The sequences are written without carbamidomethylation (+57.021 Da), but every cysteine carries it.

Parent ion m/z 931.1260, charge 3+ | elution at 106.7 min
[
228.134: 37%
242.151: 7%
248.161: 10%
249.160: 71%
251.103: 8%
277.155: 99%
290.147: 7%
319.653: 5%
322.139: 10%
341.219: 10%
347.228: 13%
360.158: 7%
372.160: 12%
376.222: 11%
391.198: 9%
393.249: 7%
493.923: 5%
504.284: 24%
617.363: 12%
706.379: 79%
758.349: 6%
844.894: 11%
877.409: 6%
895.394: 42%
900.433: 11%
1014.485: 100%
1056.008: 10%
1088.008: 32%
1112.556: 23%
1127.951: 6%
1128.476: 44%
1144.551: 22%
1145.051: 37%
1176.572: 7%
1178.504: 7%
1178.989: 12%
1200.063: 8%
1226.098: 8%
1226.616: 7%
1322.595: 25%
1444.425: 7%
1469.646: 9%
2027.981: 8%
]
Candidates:
  LYVQIM[+15.9949]PLEDANTYRFDPFDVTK - strong, 90%
Mods: oxidation on M6 | Calculated monoisotopic mass: 2790.3575 Da | Species: Bacillus subtilis | Observed mass: 2790.356 Da | Order not shown by the fragments: L1-Y2, P7-E9, D10-D17, P18-D20, T22-K23
Matched peaks: 228.13 is internal VQ | 242.15 is internal QI | 248.16 is y2 | 249.16 is a2 | 277.16 is b2 | 341.22 is internal VQI | 347.23 is y3 | 360.16 is internal FDP | 376.22 is b3 | 391.20 is internal YVQ | 504.28 is b4 | 617.36 is b5 | 706.38 is y6 | 844.89 is y14++ | 1014.49 is y17++ | 1056.01 is y18-CH4SO++ | 1088.01 is y18++ | 1112.56 is y19-CH4SO++ | 1144.55 is y19++ | 1145.05 is y19++ isotope | 1200.06 is y20-NH3++ | 2027.98 is y17

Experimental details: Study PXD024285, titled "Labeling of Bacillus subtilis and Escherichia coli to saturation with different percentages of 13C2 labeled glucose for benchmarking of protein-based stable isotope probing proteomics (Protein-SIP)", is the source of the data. Species listed for the study: Escherichia coli and Bacillus subtilis subsp. subtilis 6051-HGW. The sample: strain: ATCC 6051; material: cells; medium: Bacillus minimal medium with glucose; treatment: glucose-2-13C labeling; dose: 0% 13C2 glucose (natural abundance). Digestion protease: trypsin. The mass spectrometer used was Q Exactive Plus, with HCD as the fragmentation method.